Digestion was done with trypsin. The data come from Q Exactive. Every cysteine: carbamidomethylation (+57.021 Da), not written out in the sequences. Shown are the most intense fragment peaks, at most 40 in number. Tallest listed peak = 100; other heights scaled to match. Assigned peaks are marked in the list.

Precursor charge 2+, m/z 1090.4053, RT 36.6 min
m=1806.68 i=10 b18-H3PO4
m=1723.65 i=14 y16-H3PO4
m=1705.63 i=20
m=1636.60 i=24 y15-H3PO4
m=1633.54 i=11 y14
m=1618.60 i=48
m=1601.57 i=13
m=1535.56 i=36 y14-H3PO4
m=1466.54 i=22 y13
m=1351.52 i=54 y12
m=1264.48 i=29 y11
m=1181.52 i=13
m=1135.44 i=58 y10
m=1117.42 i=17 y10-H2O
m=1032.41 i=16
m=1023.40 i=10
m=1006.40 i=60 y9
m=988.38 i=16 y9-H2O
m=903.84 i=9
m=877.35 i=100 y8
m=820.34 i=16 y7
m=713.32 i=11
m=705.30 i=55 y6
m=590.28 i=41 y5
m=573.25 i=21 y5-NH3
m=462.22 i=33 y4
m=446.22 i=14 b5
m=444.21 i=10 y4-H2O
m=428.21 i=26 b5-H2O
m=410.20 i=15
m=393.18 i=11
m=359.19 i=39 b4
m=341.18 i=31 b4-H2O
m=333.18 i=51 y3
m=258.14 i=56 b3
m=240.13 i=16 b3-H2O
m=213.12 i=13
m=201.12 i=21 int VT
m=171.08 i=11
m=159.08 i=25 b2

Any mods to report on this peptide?
Yes. Mods: phosphorylation on S7.

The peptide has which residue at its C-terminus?
Lysine, symbol K.

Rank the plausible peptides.
TGVTSTS(+79.97)DSEEEGDDQEGEK (0.98)

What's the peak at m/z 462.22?
Ion y4 is the peak at m/z 462.22: the last 4 residues (EGEK), charge 1+.

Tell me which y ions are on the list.
y3, y4, y5, y6, y7, y8, y9, y10, y11, y12, y13 and y14.

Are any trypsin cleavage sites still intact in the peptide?
No missed sites.